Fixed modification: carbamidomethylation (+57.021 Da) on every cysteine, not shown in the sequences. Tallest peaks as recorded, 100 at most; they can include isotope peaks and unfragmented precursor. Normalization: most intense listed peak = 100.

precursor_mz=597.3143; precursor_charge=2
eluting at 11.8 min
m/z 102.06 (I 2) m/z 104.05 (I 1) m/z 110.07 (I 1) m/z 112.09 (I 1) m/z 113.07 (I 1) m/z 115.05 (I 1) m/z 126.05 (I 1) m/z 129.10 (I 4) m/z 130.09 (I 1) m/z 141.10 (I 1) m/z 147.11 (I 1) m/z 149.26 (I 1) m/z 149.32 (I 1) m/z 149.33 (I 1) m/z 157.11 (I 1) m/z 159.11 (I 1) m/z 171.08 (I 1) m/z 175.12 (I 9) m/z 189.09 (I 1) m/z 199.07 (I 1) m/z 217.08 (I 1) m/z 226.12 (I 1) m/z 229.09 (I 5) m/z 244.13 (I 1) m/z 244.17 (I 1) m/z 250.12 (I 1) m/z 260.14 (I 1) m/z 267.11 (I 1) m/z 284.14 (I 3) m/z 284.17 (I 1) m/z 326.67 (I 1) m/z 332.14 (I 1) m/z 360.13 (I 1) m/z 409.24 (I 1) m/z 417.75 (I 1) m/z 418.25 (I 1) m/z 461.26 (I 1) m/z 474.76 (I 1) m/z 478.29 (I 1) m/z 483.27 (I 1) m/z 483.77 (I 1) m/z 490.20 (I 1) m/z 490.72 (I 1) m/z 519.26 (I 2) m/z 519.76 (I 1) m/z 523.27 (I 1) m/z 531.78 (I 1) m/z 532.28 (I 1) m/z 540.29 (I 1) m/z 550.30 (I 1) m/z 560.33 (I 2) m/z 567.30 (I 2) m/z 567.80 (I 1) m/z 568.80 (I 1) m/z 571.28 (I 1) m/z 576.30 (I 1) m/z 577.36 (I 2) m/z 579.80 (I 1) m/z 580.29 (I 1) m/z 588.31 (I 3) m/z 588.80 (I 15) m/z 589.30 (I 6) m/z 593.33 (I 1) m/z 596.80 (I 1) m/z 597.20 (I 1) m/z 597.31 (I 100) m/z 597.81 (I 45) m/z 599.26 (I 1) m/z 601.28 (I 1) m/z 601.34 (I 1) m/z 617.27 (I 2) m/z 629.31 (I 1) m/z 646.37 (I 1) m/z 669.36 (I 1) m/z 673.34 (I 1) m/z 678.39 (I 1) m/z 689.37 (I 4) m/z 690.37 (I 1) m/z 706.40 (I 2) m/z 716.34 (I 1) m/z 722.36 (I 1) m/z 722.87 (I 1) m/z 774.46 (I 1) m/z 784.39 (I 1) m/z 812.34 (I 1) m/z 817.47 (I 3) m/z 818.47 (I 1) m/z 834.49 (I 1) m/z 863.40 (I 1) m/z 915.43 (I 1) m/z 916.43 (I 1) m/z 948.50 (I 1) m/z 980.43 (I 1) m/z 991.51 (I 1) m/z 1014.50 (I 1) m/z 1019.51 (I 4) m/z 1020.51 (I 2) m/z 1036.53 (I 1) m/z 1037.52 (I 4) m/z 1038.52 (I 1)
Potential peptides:
1. GGNMKEVFRR	secure, 99%
Elemental formula: C50H84N18O14S
Monoisotopic mass: 1192.6135 Da
Error: +0.4 ppm
Matched intensity: 81%
Backbone bonds with an ion: 8 of 9
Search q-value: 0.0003
Source protein: Creatine kinase M-type (CKM, P06732)
Taxon: Homo sapiens
Measured neutral mass: 1192.614 Da
Order not fixed by the main ion series: none
Ion assignments:
175.12,y1
478.29,y3
577.36,y4
706.40,y5
834.49,y6
417.75,y6++
483.27,y7++
540.29,y8++
115.05,b2
229.09,b3
360.13,b4
617.27,b6
716.34,b7
863.40,b8
1019.51,b9
157.11,y1-H2O
461.26,y3-NH3
560.33,y4-NH3
689.37,y5-NH3
817.47,y6-NH3
409.24,y6-NH3++
948.50,y7-NH3
474.76,y7-NH3++
531.78,y8-NH3++
599.26,b6-H2O
332.14,a4
991.51,a9
588.31,parent-H2O++
588.80,parent-NH3++
597.31,parent++
260.14,int. MK
532.28,int. EVFR
102.06,imm E
104.05,imm M
112.09,imm R-NH3
418.25,y6++ M+1
483.77,y7++ M+1
589.30,parent-NH3++ M+1
597.81,parent++ M+1
690.37,y5-NH3 M+1
818.47,y6-NH3 M+1
1020.51,b9 M+1

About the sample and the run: Species of origin: Homo sapiens. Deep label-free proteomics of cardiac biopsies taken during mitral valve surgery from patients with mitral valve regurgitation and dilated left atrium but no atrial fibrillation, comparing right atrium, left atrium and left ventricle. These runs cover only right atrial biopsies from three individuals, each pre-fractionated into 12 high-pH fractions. The sample: material: right atrium biopsy; clinical group: mitral valve regurgitation; fraction: 7. Proteins were cut into peptides with trypsin. For these measurements the instrument was Q Exactive and fragmentation was done by HCD.